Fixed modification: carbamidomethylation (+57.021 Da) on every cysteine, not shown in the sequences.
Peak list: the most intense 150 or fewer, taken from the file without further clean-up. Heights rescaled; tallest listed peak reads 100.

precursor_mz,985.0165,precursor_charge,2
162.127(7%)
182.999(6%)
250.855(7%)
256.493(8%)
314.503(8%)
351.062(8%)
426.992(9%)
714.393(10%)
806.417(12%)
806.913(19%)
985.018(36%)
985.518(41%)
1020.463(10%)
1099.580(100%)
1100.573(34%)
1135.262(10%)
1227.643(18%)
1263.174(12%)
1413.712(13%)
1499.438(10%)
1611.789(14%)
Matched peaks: 1099.580 = y11, 1227.643 = y12, 1413.712 = y13, 1611.789 = y15, 806.417 = y15++, 985.018 = parent++, 806.913 = y15++ isotope, 985.518 = parent++ isotope
Best match: FPLPTWQPVAVVGEGTDR [0.60]
Observed mass: 1968.018 Da

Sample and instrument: The sample was obtained from Mus musculus. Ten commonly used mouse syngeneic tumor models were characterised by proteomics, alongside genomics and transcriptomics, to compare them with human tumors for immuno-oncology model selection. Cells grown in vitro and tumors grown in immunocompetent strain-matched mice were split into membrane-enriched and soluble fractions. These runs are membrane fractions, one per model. Recorded for this sample: strain: RENCA; tumor type: renal cancer; extract: membrane-enriched fraction. Digestion was done with trypsin. Spectra were acquired by HCD fragmentation; the instrument was Q Exactive.